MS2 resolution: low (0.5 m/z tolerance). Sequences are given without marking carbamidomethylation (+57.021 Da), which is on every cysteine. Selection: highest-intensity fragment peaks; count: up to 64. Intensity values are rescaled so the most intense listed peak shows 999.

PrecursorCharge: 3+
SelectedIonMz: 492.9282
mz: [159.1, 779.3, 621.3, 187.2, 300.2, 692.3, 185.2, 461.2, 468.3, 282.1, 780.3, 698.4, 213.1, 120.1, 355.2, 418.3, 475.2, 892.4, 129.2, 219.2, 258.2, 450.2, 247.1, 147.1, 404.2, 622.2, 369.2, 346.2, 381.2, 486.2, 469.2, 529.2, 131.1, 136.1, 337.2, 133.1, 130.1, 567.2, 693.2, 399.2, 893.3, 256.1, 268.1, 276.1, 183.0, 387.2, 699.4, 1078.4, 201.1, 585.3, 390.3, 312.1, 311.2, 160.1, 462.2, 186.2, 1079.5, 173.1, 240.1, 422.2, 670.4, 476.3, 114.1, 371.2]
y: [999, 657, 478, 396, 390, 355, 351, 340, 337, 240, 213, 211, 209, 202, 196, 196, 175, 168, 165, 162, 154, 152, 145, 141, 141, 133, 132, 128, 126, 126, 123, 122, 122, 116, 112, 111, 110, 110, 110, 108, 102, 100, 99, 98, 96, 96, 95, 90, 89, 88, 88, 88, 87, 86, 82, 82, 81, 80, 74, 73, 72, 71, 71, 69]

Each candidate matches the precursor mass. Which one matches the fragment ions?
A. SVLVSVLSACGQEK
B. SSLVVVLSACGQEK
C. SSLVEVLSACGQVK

A
b and y ions matched in the spectrum: 18 for A, 15 for B and 3 for C.

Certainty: 99%
Identified fragments: 147.1 is y1 | 276.1 is y2 | 404.2 is y3 | 461.2 is y4 | 621.3 is y5 | 311.2 is y5++ | 692.3 is y6 | 779.3 is y7 | 390.3 is y7++ | 892.4 is y8 | 1078.4 is y10 | 187.2 is b2 | 300.2 is b3 | 399.2 is b4 | 486.2 is b5 | 585.3 is b6 | 698.4 is b7 | 258.2 is y2-H2O | 387.2 is y3-NH3 | 282.1 is b3-H2O | 468.3 is b5-H2O | 159.1 is a2 | 371.2 is a4 | 670.4 is a7 | 381.2 is b4-H2O or y7-H2O++ | 462.2 is y4 M+1 | 469.2 is b5-H2O M+1 | 622.2 is y5 M+1 | 693.2 is y6 M+1 | 699.4 is b7 M+1 | 780.3 is y7 M+1 | 893.3 is y8 M+1